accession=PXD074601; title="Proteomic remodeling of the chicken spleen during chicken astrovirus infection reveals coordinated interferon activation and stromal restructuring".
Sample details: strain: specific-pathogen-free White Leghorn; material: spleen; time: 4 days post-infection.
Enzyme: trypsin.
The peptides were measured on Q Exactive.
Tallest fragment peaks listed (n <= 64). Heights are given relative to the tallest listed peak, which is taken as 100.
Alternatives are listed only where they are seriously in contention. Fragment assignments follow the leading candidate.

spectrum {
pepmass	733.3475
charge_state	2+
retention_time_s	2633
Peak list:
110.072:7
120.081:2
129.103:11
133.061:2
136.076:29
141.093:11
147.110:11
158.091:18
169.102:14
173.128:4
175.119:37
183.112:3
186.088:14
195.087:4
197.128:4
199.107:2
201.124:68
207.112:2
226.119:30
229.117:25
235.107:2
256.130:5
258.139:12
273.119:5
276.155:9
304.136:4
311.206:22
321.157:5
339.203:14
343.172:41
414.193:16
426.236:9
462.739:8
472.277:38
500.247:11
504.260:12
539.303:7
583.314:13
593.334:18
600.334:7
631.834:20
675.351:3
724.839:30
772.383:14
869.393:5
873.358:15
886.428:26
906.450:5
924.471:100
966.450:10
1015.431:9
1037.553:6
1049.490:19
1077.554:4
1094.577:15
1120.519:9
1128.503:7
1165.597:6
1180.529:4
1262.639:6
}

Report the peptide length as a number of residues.
Residue count: 12.

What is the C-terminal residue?
That is arginine (R).

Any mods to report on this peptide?
No modification to report.

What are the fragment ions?
y1 = 175.119, y5 = 593.334, y8 = 966.450, y10 = 1180.529, b4 = 500.247, b7 = 873.358, b9 = 1015.431, b10 = 1128.503, y1-17 = 158.091, y2-17 = 321.157, precursor-17^2+ = 724.839, Y immonium = 136.076

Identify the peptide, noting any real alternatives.
REVDEEDAALYR (0.99)
Looks chimeric with: DINAYNGDQPVEK [z=2] - b2 = 229.117, y2 = 276.155, y4 = 472.277, y5 = 600.334, y7 = 772.383, y8 = 886.428, y9 = 1049.490, y10 = 1120.519